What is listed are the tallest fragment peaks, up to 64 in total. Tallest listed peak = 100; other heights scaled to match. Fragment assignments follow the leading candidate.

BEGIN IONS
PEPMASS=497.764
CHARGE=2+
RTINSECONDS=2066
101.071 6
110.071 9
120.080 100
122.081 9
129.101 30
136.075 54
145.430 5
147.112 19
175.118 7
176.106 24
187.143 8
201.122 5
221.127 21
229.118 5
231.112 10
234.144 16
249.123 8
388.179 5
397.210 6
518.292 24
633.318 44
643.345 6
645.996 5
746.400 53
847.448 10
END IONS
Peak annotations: 175.118 (y(1)) | 518.292 (y(4)) | 633.318 (y(5)) | 746.400 (y(6)) | 847.448 (y(7)) | 249.123 (b(2)) | 388.179 (y(3)-17) | 231.112 (b(2)-18) | 221.127 (a(2)) | 201.122 (int(ID-28)) | 229.118 (int(ID)) | 120.080 (imm(F))
Assignment: FTIDLTER (prob. 0.99)
PTMs: none; Formula: C44H71N11O15; Monoisotopic mass: 993.5131 Da; Intensity explained: 60%; From protein: Chaperone protein ClpB (clpB, Q9KU18); Location: 164-171

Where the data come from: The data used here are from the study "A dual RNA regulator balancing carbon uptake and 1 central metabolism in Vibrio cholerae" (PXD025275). Organism: Vibrio cholerae O1 biovar El Tor str. N16961. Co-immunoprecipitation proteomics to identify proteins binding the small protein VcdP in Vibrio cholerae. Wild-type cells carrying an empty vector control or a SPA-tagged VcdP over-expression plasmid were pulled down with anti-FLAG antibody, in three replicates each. Peptides were generated by digestion with trypsin. Tandem mass spectra were obtained on Q Exactive Plus by means of HCD fragmentation.